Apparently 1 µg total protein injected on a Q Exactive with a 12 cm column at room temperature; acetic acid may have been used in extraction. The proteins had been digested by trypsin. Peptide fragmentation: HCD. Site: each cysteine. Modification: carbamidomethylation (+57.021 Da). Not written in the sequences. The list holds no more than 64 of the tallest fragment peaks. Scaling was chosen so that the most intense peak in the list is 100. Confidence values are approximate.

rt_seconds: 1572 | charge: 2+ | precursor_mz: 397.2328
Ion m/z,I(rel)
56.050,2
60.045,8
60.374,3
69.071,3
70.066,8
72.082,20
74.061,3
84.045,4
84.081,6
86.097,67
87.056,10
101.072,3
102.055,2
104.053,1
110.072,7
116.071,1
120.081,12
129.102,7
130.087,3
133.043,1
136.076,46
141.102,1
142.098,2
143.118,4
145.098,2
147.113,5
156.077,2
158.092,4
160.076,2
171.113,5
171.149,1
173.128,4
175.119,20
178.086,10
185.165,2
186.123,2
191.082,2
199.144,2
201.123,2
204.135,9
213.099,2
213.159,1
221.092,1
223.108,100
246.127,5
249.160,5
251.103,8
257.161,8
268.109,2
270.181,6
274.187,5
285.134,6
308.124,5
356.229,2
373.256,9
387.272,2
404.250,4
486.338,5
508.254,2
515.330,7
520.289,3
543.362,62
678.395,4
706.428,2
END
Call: SYIAALR, 0.70 / another sequence or form, 0.30
Precursor neutral mass: 792.451 Da
Assignments: 60.05 a1; 86.10 imm L/I; 136.08 imm Y; 158.09 y1-NH3; 175.12 y1; 223.11 a2; 251.10 b2; 543.36 y5; 706.43 y6